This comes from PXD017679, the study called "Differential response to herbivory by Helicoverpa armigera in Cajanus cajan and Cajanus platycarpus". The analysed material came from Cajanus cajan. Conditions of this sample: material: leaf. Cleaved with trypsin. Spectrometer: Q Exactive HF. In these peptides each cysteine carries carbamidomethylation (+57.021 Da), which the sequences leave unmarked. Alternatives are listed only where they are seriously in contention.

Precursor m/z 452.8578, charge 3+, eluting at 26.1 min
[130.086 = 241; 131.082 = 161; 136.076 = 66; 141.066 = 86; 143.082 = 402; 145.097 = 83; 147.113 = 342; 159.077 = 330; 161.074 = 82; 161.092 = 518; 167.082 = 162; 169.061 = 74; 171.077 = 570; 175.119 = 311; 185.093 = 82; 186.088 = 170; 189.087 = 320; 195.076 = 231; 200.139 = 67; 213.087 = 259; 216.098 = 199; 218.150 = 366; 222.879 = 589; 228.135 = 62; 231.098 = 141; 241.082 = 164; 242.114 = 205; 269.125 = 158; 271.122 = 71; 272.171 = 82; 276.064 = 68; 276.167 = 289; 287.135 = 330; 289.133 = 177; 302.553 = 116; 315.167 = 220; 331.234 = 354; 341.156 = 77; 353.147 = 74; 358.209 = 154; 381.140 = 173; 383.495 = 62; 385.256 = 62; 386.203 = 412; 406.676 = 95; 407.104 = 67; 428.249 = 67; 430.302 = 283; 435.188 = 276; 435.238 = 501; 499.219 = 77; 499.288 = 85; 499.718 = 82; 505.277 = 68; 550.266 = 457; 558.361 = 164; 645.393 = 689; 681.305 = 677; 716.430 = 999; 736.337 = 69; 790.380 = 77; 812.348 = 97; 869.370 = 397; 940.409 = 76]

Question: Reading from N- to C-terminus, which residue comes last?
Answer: Lysine [K].

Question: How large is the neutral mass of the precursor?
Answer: Neutral mass = 3 × (m/z − 1.00728) = 1355.552 Da.

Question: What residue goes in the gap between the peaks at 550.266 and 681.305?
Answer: Delta = 131.039; match: methionine (M) (residue mass 131.040).

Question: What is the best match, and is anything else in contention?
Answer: EETGAGMMDCKK
Conf.: near certain

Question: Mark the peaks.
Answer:
y1-NH3	130.086
y1	147.113
internal GAG	186.088
a2	231.098
b2-H2O	241.082
internal TGAG	287.135
y5++	341.156
y6++	406.676
internal MDC	407.104
y7++	435.188
y3	435.238
y9++	499.219
y9++ isotope	499.718
y4	550.266
y5	681.305
y6	812.348
y7	869.370
y8	940.409